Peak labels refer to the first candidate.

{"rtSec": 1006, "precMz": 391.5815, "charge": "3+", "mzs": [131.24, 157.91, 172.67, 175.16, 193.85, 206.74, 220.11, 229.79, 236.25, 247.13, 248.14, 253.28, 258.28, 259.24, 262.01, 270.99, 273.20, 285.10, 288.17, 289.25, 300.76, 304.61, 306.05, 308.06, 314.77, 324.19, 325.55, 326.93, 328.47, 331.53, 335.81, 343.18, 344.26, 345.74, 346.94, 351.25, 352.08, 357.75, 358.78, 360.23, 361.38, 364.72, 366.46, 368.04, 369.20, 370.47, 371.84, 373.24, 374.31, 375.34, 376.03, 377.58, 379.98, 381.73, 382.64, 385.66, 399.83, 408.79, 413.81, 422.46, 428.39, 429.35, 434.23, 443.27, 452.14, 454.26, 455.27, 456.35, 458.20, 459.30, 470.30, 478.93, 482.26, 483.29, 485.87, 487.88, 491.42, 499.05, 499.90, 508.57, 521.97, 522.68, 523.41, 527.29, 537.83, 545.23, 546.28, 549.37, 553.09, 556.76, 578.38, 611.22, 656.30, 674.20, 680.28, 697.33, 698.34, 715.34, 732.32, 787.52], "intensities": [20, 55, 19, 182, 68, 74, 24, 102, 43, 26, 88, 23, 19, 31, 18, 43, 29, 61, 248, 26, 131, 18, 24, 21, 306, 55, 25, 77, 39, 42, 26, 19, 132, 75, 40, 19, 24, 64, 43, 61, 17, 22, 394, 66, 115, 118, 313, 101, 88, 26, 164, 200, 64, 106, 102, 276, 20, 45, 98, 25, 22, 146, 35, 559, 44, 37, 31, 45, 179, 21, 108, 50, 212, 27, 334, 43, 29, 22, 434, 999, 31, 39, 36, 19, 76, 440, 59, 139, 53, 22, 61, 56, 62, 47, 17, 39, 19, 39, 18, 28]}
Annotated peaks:
y1 +R 175.16
y2 +I 288.17
y3 +K(+42.01) 458.20
y3²⁺ 229.79
y4 +S 545.23
y6 +LE 787.52
b3²⁺ +(+229.16)-RLE 314.77
b4 +S 715.34
b5²⁺ +K(+42.01) 443.27
b6²⁺ +I 499.90
b2-NH3 482.26
y3 M+1 459.30
b2-NH3 M+1 483.29
y4 M+1 546.28
Peptide matches:
1. (+229.16)-RLESK(+42.01)IR (almost certain)
Modifications: a TMT 6/10/11-plex tag on the N-terminus and acetylation on K5
Calculated mass: 1171.7240 Da
Mass error: -1.1 ppm
Intensity explained: 30%
Cleavages seen: 5 of 6
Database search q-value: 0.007
Source protein: Keratin, type I cytoskeletal 18 (KRT18, P05783)
Residues: 107-113
Species: Homo sapiens
Precursor neutral mass: 1171.723 Da

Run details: The material is from Homo sapiens. Recorded for this sample: material: cells; health: high grade serous ovarian cancer; extract: acetyl-lysine peptide enrichment (acetylome); multiplexed conditions: cell line pairs (platinum-sensitive and resistant), carboplatin 8 h, 24 h or vehicle, plus bridge channel. Peptides were generated by digestion with trypsin. How were the spectra acquired? On Orbitrap Fusion, using CID. Fragments were measured at unit resolution, so match them within 0.5 m/z.